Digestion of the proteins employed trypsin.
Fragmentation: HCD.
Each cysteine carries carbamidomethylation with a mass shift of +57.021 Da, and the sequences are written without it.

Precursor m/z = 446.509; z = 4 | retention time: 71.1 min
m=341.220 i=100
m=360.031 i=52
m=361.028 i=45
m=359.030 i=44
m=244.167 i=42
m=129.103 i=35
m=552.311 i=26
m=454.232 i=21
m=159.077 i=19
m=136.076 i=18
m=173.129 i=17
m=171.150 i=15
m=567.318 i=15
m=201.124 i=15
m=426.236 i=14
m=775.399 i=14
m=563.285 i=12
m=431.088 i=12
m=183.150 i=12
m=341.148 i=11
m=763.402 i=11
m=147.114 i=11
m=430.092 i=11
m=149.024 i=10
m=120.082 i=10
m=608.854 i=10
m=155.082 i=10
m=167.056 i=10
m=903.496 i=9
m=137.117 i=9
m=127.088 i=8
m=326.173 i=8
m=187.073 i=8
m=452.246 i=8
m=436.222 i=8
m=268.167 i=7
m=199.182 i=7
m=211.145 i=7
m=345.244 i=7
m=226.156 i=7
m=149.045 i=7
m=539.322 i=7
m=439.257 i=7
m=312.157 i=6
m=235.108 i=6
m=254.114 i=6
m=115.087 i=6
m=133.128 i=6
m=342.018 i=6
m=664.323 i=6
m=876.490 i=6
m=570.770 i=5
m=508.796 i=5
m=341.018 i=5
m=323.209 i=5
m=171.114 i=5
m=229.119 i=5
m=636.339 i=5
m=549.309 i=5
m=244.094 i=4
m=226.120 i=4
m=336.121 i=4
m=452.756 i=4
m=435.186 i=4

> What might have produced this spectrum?
#1 DAGPLLISLKDGYVPPK, very high, 99%

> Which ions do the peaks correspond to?
mz,ion
127.088,int GP-CO
129.103,y1-H2O
136.076,immonium Y
147.114,y1
155.082,int GP
159.077,a2
171.114,y3²⁺
173.129,int IS-CO
183.150,int PL-CO
187.073,b2
201.124,int IS
211.145,int PL
226.120,int AGP
226.156,y2-H2O
244.094,b3
244.167,y2
268.167,int GPL
323.209,y3-H2O
336.121,int DGY
341.148,b4
341.220,y3
426.236,a5
435.186,int DGYV
436.222,b5-H2O
454.232,b5
508.796,y9²⁺
539.322,a6
549.309,b6-H2O
552.311,y10²⁺
567.318,b6
608.854,y11²⁺
775.399,y7
903.496,y8

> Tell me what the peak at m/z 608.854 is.
At m/z 608.854 the ion is y11²⁺, which denotes the last 11 residues (ISLKDGYVPPK), charge 2+.